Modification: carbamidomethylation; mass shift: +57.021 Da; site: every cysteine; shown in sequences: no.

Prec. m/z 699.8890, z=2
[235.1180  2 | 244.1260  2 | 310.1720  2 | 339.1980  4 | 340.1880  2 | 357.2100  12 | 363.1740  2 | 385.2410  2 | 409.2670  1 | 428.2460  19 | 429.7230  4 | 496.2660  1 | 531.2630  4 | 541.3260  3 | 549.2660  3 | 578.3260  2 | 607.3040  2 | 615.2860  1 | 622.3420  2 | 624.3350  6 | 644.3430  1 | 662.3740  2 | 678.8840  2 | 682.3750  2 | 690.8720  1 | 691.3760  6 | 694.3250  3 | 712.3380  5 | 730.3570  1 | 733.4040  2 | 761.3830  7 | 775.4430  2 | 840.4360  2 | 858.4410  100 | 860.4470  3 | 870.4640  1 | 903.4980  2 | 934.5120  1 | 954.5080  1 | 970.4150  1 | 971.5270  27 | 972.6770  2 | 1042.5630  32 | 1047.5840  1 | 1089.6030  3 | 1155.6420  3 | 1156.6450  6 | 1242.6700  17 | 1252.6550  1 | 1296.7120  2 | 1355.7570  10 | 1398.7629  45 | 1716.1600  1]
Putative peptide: (carb)-LSLALPHQSVYK (good, 85%)
Mods: carbamylation on the N-terminus; Precursor mass error: -2.3 ppm; Backbone bonds with an ion: 10 of 11; From protein: ATP synthase subunit delta, mitochondrial (PDIGIT_LOCUS7522, A0A9W4XVF5); Position in protein: 81-92; Taxon: Periconia digitata
Fragment assignments:
[235.1180  2 "PH internal" | 244.1260  2 "b2" | 310.1720  2 "y2" | 339.1980  4 "b3-H2O" | 340.1880  2 "none" | 357.2100  12 "b3" | 363.1740  2 "PHQ internal" | 385.2410  2 "SLAL internal" | 409.2670  1 "none" | 428.2460  19 "b4" | 429.7230  4 "y7 2+" | 496.2660  1 "y4" | 531.2630  4 "none" | 541.3260  3 "b5" | 549.2660  3 "none" | 578.3260  2 "y10 2+" | 607.3040  2 "y5-NH3" | 615.2860  1 "none" | 622.3420  2 "none" | 624.3350  6 "y5" | 644.3430  1 "none" | 662.3740  2 "none" | 678.8840  2 "none" | 682.3750  2 "none" | 690.8720  1 "parent-H2O 2+" | 691.3760  6 "parent-NH3 2+" | 694.3250  3 "none" | 712.3380  5 "PHQSVY internal" | 730.3570  1 "none" | 733.4040  2 "none" | 761.3830  7 "y6" | 775.4430  2 "b7" | 840.4360  2 "y7-H2O" | 858.4410  100 "y7" | 860.4470  3 "none" | 870.4640  1 "none" | 903.4980  2 "b8" | 934.5120  1 "none" | 954.5080  1 "y8-NH3" | 970.4150  1 "none" | 971.5270  27 "y8" | 972.6770  2 "none" | 1042.5630  32 "y9" | 1047.5840  1 "none" | 1089.6030  3 "b10" | 1155.6420  3 "y10" | 1156.6450  6 "none" | 1242.6700  17 "y11" | 1252.6550  1 "b11" | 1296.7120  2 "none" | 1355.7570  10 "none" | 1398.7629  45 "parent" | 1716.1600  1 "none"]

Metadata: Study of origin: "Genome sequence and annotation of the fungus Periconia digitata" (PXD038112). Material from Periconia digitata was analysed. Experimental condition: strain: Y3 (CNCM I-4278); material: mycelium. Digestion protease: trypsin. Instrument: timsTOF Pro.